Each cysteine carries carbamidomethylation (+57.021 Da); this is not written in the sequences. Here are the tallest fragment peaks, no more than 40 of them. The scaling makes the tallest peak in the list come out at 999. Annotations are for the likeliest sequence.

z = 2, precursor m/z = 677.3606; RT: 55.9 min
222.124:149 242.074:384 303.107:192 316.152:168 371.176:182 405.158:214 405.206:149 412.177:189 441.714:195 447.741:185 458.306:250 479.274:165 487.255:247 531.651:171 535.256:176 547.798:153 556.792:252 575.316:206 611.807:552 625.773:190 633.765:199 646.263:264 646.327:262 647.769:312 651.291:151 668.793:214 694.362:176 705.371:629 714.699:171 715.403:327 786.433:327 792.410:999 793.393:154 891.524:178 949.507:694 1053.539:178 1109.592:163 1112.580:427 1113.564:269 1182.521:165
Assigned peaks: y8 949.51, y10-H2O++ 611.81, y9 1112.58, y6 715.40, y7 786.43, y9++ 556.79, y4 458.31, b3 405.21
Assignment: LQYYAQELGIR, 0.99
Chemical formula: C62H96N16O18
Intensity explained: 28%
Cleavages seen: 5 of 10
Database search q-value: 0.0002
Measured neutral mass: 1352.707 Da
Residues the ladder does not order: L1-Q2, Q6-E7, L8-R11

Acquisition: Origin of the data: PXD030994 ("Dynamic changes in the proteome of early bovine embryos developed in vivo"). Source species: Bos taurus. The peptides result from digestion with trypsin. These spectra were measured on timsTOF Pro.